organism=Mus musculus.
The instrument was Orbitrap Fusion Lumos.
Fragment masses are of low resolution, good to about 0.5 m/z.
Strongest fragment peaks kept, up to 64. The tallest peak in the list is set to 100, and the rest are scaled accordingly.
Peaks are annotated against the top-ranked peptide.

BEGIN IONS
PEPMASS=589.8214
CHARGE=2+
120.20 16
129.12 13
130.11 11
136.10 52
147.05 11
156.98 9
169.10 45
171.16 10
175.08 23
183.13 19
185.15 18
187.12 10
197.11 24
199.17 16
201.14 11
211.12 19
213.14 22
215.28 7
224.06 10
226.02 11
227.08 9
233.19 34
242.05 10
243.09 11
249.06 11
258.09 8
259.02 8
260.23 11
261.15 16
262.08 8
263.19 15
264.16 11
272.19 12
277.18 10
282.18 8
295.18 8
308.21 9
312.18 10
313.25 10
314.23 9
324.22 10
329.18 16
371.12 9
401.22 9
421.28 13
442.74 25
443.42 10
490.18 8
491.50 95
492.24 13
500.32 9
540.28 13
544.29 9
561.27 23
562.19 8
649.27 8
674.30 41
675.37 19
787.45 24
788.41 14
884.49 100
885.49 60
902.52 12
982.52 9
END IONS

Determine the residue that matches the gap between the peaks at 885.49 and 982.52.
gap=97.03; residue=proline (P); residue mass=97.05

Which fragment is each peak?
Imm-F 120.20; a2 169.10; y1 175.08; b2 197.11; y3 421.28; y4-H3PO4 490.18; y9-H3PO4 2+ 491.50; y9 2+ 540.28; y5-H3PO4 561.27; y5-H3PO4 isotope 562.19; y6-H3PO4 674.30; y6-H3PO4 isotope 675.37; y7-H3PO4 787.45; y7-H3PO4 isotope 788.41; y8-H3PO4 884.49; y7 885.49; y8 982.52

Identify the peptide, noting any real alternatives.
VPPLIAS[Phospho]FVR - near certain, 99%